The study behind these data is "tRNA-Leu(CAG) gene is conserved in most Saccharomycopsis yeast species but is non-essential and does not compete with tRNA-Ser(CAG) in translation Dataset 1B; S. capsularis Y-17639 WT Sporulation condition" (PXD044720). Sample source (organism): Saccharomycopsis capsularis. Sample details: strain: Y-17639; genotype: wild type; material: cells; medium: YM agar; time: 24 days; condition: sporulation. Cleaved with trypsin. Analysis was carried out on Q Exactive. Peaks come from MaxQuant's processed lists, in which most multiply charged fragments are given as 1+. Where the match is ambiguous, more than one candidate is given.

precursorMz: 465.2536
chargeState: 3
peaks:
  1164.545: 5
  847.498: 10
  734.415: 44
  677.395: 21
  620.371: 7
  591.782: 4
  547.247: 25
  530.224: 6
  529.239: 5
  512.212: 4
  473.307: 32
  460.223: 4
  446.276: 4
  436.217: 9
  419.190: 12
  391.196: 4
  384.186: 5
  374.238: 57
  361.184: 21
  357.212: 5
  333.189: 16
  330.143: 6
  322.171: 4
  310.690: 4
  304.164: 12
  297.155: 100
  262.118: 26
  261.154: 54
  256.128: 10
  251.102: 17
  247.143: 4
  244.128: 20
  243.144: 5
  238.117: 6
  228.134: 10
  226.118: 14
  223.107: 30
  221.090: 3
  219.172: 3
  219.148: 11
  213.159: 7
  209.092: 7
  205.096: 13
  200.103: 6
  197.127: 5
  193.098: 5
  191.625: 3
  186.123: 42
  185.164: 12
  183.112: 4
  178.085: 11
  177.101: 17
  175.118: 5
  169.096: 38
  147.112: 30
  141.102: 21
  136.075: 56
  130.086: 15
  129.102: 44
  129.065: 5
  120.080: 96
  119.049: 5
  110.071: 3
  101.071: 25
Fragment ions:
ion	m/z
y1 +K	147.112
y2 +N	261.154
y3 +L	374.238
y4 +V	473.307
y5 +F	620.371
y5++	310.690
y6 +G	677.395
y7 +G	734.415
y8 +I	847.498
b2 +YS	251.102
b4 +PA	419.190
b5 +Q	547.247
y1-H2O	129.102
y1-NH3	130.086
y2-H2O	243.144
y2-NH3	244.128
y3-NH3	357.212
b3-H2O	330.143
b5-H2O	529.239
b5-NH3	530.224
a2	223.107
a4	391.196
int. PA-CO	141.102
int. PA	169.096
int. GF-CO	177.101
int. VL-CO	185.164
int. AQ	200.103
int. GF	205.096
int. VL	213.159
int. FV-CO	219.148
int. LN	228.134
int. SPA-H2O	238.117
int. FV	247.143
int. SPA	256.128
int. GGF	262.118
int. PAQ	297.155
int. GFV	304.164
int. GGFV	361.184
int. SPAQ	384.186
Imm-Q	101.071
Imm-F	120.080
Imm-Y	136.075
Peptide: YSPAQIGGFVLNK
How sure: high
PTMs: none; Formula: C65H100N16O18; Calculated mass: 1392.7402 Da; Matched intensity: 85%; Backbone bonds with an ion: 10 of 12; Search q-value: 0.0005; Observed mass: 1392.739 Da